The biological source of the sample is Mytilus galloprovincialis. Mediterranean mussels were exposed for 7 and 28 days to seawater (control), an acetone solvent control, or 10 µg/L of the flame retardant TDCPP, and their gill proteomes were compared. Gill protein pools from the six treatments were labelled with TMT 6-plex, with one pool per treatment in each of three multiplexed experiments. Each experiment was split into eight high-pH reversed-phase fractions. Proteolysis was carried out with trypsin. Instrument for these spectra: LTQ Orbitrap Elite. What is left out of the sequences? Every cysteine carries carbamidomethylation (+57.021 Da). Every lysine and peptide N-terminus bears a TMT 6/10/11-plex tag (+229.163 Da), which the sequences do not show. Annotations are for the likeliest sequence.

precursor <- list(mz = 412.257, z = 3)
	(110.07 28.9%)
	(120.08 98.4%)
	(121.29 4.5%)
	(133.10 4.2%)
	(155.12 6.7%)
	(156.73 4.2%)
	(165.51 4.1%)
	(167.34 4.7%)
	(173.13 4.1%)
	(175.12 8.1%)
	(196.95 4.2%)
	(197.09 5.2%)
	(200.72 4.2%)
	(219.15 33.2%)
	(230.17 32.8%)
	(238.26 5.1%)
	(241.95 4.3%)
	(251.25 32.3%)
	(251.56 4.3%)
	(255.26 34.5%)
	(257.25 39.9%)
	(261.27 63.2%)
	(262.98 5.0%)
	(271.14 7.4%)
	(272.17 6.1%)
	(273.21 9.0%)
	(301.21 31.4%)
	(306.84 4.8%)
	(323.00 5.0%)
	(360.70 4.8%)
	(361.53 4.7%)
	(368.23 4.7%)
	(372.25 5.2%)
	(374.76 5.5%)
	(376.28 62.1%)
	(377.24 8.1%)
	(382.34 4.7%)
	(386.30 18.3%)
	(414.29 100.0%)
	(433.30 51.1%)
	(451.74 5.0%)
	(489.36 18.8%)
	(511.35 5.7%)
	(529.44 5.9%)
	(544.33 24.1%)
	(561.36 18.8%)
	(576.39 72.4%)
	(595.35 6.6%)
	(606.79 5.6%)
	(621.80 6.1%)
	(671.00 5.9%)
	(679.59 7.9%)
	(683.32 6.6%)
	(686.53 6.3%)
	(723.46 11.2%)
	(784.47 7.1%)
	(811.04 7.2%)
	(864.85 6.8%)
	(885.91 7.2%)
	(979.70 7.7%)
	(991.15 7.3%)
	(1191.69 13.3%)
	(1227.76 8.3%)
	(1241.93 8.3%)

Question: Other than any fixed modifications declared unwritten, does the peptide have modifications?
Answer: No modification to report.

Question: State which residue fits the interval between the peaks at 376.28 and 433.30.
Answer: The peaks are 57.02 apart, matching glycine (G) with residue mass 57.02.

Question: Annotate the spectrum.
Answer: 230.17 = cleaved tag | 273.21 = a1+ | 301.21 = b1+ | 376.28 = y1+ | 386.30 = a2+ | 414.29 = b2+ | 433.30 = y2+ | 511.35 = b3+ | 544.33 = y3-NH3+ | 561.36 = y3+

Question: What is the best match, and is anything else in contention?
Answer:
* AIPYQGK 98%

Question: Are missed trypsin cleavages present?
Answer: No missed sites.